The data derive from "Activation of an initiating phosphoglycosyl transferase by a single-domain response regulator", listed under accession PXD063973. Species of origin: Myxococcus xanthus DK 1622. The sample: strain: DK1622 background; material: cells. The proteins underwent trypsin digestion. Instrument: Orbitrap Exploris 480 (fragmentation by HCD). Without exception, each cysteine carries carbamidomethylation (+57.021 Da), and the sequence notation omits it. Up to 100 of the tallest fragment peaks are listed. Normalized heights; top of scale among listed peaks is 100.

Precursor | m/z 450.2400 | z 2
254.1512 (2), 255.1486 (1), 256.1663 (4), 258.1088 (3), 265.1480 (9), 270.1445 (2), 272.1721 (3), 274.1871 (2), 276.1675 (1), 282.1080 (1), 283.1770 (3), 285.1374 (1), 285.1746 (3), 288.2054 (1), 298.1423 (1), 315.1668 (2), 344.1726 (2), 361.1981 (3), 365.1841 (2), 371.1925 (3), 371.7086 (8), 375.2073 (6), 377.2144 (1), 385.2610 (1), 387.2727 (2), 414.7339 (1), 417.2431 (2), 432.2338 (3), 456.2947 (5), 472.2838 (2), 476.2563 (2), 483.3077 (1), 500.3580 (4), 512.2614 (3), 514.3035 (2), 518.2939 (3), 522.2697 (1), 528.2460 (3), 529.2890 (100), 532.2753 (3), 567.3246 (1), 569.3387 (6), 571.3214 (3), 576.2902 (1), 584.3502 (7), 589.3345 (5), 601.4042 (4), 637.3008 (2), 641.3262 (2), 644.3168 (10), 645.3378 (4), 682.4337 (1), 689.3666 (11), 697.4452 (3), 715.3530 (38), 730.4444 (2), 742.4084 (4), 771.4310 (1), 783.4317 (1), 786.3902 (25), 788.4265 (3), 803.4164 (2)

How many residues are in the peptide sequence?
Its length is 8 residues.

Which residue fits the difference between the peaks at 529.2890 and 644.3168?
Spacing 115.0278 -> aspartate (D), residue mass 115.0269.

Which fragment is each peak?
y2 +WR (361.1981); y3 +A (432.2338); y4 +P (529.2890); y4 2+ (265.1480); y5 +D (644.3168); y6 +A (715.3530); y7 +A (786.3902); b3 +LAA (256.1663); b4 +D (371.1925); y2-NH3 (344.1726); y4-NH3 (512.2614); int. AAD (258.1088)

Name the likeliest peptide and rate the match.
LAADPAWR
Reliability: near certain

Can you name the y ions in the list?
y2, y3, y4, y5, y6 and y7.

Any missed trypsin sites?
None were missed.